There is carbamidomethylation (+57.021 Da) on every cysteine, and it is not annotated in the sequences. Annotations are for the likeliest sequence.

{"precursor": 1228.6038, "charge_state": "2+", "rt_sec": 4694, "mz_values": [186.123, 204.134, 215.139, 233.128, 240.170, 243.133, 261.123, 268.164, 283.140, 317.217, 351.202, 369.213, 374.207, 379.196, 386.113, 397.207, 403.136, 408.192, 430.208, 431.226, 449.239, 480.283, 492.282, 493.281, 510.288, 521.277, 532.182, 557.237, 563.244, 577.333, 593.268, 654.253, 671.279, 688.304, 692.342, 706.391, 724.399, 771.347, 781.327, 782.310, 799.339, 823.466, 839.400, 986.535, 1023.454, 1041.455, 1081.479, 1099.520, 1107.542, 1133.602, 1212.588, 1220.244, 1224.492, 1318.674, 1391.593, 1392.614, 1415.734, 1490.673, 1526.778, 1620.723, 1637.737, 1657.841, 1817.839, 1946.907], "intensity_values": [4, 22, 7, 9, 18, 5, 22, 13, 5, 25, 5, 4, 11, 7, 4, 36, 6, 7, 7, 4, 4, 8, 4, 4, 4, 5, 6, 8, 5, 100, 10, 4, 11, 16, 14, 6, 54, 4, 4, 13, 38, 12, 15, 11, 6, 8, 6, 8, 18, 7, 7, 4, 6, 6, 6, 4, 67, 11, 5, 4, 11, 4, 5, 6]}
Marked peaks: y2 +GK 204.134, y3 +I 317.217, y4 +Y 480.283, y5 +P 577.333, y6 +F 724.399, y7 +V 823.466, y8 +Y 986.535, y9 +F 1133.602, y12 +GGA 1318.674, y13 +P 1415.734, y15 +NQ 1657.841, y16 +C 1817.839, y17 +E 1946.907, y20²⁺ +PGI 1107.542, b2 +EL 243.133, b4 +PG 397.207, b5 +I 510.288, b9 1041.455, y2-H2O 186.123, y14-NH3 1526.778, b4-H2O 379.196, b5-H2O 492.282, b9-H2O 1023.454, a2 215.139, a4 369.213, internal PY-CO 233.128, internal PY 261.123, internal LPG 268.164, internal QPG 283.140, internal PYI 374.207, internal CNQ 403.136, internal FPY 408.192, internal PGGAF 430.208, internal PYIG 431.226, internal FPYI 521.277, internal ECNQ 532.182, internal PGIEC 557.237, internal PGGAFY 593.268, internal PGIECN 671.279
Potential peptides:
1) ELPGIECNQPGGAFYVFPYIGK (99%)
Molecular formula: C115H166N26O32S; Theoretical neutral mass: 2455.1882 Da; Precursor error: +2.0 ppm; Matched intensity: 72%; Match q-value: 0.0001; Order not shown by the fragments: E1-L2, P3-G4, N8-Q9, G11-A13, G21-K22

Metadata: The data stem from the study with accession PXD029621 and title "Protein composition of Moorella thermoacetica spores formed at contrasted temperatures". The sample material stems from Moorella thermoacetica ATCC 39073. The study asks how sporulation temperature affects the structure and protein composition of Moorella thermoacetica spores. Spores were produced at the optimal (55 °C) or low-limit (45 °C) temperature, and total spore protein extracts were compared by label-free shotgun proteomics on three biological replicates per temperature. The proteins were cleaved with trypsin. Spectra were recorded on Exactive Plus using HCD fragmentation.